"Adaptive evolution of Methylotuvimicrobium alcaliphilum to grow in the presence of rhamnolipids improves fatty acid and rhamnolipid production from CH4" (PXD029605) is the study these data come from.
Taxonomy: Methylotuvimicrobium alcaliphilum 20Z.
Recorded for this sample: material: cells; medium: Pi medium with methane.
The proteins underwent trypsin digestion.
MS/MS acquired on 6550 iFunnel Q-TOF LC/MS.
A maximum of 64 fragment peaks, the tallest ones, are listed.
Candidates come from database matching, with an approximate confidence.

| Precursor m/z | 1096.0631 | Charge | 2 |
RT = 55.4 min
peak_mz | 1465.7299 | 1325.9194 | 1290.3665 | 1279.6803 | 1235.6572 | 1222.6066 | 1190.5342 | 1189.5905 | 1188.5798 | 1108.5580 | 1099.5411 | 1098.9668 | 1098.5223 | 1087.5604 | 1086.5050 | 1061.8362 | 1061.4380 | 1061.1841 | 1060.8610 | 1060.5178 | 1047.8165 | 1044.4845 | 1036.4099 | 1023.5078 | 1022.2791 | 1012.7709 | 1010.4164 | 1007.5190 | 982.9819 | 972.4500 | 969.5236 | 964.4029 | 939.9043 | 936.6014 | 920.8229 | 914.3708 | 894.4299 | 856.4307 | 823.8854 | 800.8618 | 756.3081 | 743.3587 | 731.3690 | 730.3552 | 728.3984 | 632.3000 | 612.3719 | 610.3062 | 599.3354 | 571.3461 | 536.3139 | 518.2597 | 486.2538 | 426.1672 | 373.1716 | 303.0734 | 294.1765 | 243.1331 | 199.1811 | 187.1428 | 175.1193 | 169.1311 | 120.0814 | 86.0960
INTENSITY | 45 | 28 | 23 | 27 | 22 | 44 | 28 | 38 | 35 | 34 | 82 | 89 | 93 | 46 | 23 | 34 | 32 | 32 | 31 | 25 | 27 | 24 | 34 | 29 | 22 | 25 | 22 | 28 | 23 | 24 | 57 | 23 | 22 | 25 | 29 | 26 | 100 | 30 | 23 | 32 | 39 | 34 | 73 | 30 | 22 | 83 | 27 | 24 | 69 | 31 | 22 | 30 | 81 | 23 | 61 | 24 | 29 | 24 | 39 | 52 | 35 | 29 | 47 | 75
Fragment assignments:
175.1193,y1 +R
518.2597,y4 +DLD
632.3000,y5 +N
731.3690,y6 +V
894.4299,y7 +Y
1007.5190,y8 +I
1108.5580,y9 +T
1222.6066,y10 +N
982.9819,y17^2
486.2538,b5
599.3354,b6 +I
856.4307,b8 +QE
969.5236,b9 +L
1279.6803,b12-18
199.1811,a2
571.3461,a6
1087.5604,parent-17^2
373.1716,int IDSG
86.0960,imm L/I
Likeliest peptide: IIDSGIQELNTIYVNDLDR
ID confidence: very high, 99%
Mods: none
Molecular formula: C95H155N25O34
Calculated monoisotopic mass: 2190.1168 Da
Intensity explained: 40%
Cleavages seen: 12 of 18
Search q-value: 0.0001
Protein: DNA-directed RNA polymerase subunit beta (rpoB, G4STM5)
Position in protein: 331-349
Species: Methylotuvimicrobium alcaliphilum
Residues whose order the peaks leave open: D3-G5, Q7-E8, D16-D18